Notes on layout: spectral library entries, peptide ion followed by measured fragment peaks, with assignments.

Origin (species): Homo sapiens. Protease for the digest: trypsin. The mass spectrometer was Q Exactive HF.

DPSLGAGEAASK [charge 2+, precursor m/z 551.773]
(147.113 191) [y1] / (155.081 63)
(157.097 25) / (157.133 25)
(167.081 84) / (169.098 57)
(173.128 522) [internal SL-CO] / (175.119 178)
(185.092 427) [a2] / (186.124 59)
(187.071 62) [internal GE] / (195.075 145) [b2-H2O]
(197.092 35) / (201.123 328) [internal SL]
(213.087 285) [b2] / (214.119 94)
(216.134 33) [y2-H2O] / (234.145 183) [y2]
(240.097 67) [internal AGE-H2O] / (240.133 55)
(242.149 90) [internal LGA] / (258.110 105) [internal AGE]
(264.099 137) / (265.080 25)
(280.166 28) / (282.108 747) [b3-H2O]
(300.119 447) [b3] / (305.181 133) [y3]
(308.160 31) [y7-H2O++] / (310.176 100)
(329.148 54) [internal AGEA] / (355.206 28)
(376.219 204) [y4] / (385.210 27)
(386.164 32) / (395.191 62) [b4-H2O]
(403.170 69) / (457.204 78)
(470.223 59) [b5] / (472.288 68)
(533.269 114) / (543.274 67)
(562.280 202) [y6] / (570.293 61)
(633.320 211) [y7] / (672.331 69) [y8-H2O]
(688.367 46) / (690.342 999) [y8]
(708.282 61) / (729.357 126)
(759.367 28) / (803.424 264) [y9]
(804.414 63) / (805.331 335)
(842.437 100) / (890.459 256) [y10]
(891.451 66) / (902.486 29)
(904.397 75) / (918.414 98)
(955.513 32) / (973.532 28)
(988.471 80) / (989.462 57)
Confidence: very high

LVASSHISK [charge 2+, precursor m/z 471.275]
(147.113 34) [y1] / (157.133 245)
(171.113 27) [internal VA] / (175.119 172)
(182.620 26) / (185.128 39)
(185.165 999) [a2] / (213.160 273) [b2]
(223.155 115) [internal HI-CO] / (225.098 31) [internal SH]
(234.144 34) [y2] / (251.149 68) [internal HI]
(303.957 29) / (312.131 30) [internal SSH]
(347.228 43) [y3] / (355.172 65)
(365.155 54) / (383.167 352) [internal ASSH]
(425.214 53) [internal SSHI] / (432.219 46)
(468.255 176) / (484.169 30)
(484.282 29) [y4] / (496.253 352)
(533.281 44) / (561.265 49)
(562.249 33) / (583.283 44)
(617.273 49) / (658.348 173) [y6]
(691.370 56) / (711.376 137) [y7-H2O]
(729.386 751) [y7] / (778.331 59)
(779.346 32) / (828.454 66) [y8]
Confidence: very high

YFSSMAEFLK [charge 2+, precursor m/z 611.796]
(147.112 214) [y1] / (155.081 75)
(157.133 47) / (159.092 60)
(169.097 146) / (169.134 91)
(173.055 83) / (173.128 41)
(175.087 46) / (175.118 81)
(185.129 70) / (201.087 56) [internal AE]
(201.123 145) / (218.403 40)
(219.110 43) / (226.118 61)
(229.118 62) / (233.164 76)
(235.107 776) [internal FS] / (242.862 40)
(249.122 65) [internal EF-CO] / (250.151 35)
(251.150 73) / (258.145 47)
(260.196 50) [y2] / (263.103 174)
(266.272 38) / (267.107 42)
(272.125 37) / (272.171 43)
(277.117 53) [internal EF] / (283.143 999) [a2]
(288.101 52) / (303.949 98)
(311.137 152) [b2] / (348.152 62) [internal AEF]
(350.134 43) / (375.224 42)
(401.213 43) / (407.263 224) [y3]
(488.299 41) / (506.192 71)
(536.304 58) [y4] / (543.310 186)
(559.318 48) / (603.330 44)
(607.346 155) [y5] / (635.241 47)
(653.258 70) / (738.373 48) [y6]
(825.413 150) [y7] / (830.456 153)
(834.408 46) / (912.447 557) [y8]
(950.455 38) / (986.578 59)
(1059.515 71) [y9]
Confidence: very high